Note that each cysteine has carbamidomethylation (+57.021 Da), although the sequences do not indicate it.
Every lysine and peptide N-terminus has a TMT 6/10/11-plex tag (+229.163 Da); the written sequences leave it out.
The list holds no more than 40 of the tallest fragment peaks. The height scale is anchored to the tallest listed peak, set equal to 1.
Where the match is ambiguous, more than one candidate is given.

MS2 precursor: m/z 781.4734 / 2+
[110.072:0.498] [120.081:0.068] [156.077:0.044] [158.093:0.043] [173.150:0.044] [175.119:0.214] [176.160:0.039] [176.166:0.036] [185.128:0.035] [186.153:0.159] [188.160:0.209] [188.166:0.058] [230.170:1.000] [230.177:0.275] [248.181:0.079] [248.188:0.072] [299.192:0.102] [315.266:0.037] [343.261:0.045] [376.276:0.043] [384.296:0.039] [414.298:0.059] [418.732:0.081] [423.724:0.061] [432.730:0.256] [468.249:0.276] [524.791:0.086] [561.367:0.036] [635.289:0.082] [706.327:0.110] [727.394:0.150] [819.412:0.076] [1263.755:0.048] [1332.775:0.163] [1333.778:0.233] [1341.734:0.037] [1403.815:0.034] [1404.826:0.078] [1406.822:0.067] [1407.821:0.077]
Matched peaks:
m/z 175.119: y1
m/z 1263.755: y13
m/z 299.192: b1
m/z 727.394: b7
m/z 432.730: b8++
m/z 468.249: b9++
m/z 524.791: b10++
m/z 158.093: y1-NH3
m/z 423.724: b8-H2O++
m/z 110.072: imm. H
m/z 230.170: intact tag
Best hit: S[Dehydrated]GGLGGSHALLLLR (0.40)
Neutral mass: 1560.932 Da

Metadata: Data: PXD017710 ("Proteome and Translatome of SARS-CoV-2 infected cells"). The origin of the sample is Homo sapiens. Recorded for this sample: run type: fraction series; material: cells; fraction: 8. Proteins were subjected to digestion with trypsin. Mass spectrometer Q Exactive HF, fragmentation HCD.